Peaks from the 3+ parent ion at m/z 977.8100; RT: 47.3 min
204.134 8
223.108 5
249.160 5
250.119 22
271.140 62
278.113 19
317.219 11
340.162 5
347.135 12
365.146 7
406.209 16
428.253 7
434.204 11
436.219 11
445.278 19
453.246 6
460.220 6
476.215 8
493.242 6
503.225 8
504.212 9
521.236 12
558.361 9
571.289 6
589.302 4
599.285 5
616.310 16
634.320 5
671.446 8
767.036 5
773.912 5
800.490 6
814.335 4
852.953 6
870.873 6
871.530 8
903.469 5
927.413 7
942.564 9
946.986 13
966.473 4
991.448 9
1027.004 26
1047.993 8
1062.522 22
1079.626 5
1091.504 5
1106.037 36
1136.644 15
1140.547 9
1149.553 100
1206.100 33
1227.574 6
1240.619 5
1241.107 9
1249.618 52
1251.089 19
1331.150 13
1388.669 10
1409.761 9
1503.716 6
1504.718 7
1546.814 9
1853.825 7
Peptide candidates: {"GVNYSISSAC(+57.02)STSAHC(+57.02)IGHAAELIQLGK": "99%"}
Molecular formula: C123H199N37O42S2
Calculated monoisotopic mass: 2930.4015 Da
Matched intensity: 80%
Backbone bonds with an ion: 22 of 27
From protein: 3-oxoacyl-[acyl-carrier-protein] synthase 1 (fabB, A0A6L9JP37)
Residues: 152-179
Taxon: Photorhabdus laumondii
Observed mass: 2930.408 Da
Fragment annotation: 204.134 (y2), 250.119 (int(NY-CO)), 271.140 (b3), 278.113 (int(NY)), 317.219 (y3), 347.135 (int(NYS-H2O)), 365.146 (int(NYS)), 406.209 (a4), 428.253 (y4-NH3), 434.204 (b4), 445.278 (y4), 493.242 (a5), 503.225 (b5-H2O), 504.212 (b5-NH3), 521.236 (b5), 558.361 (y5), 616.310 (b6-H2O), 634.320 (b6), 671.446 (y6), 773.912 (y14++), 800.490 (y7), 852.953 (y16++), 871.530 (y8), 903.469 (y17++), 942.564 (y9), 946.986 (y18++), 1027.004 (y19++), 1062.522 (y20++), 1079.626 (y10), 1106.037 (y21++), 1136.644 (y11), 1140.547 (y22-H2O++), 1149.553 (y22++), 1206.100 (y23++), 1241.107 (y24-NH3++), 1249.618 (y24++), 1331.150 (y25++), 1409.761 (y13), 1546.814 (y14)

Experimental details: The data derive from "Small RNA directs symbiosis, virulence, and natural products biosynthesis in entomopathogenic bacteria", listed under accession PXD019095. The sample was taken from Photorhabdus laumondii. Digestion protease: trypsin. The spectra were recorded on Q Exactive.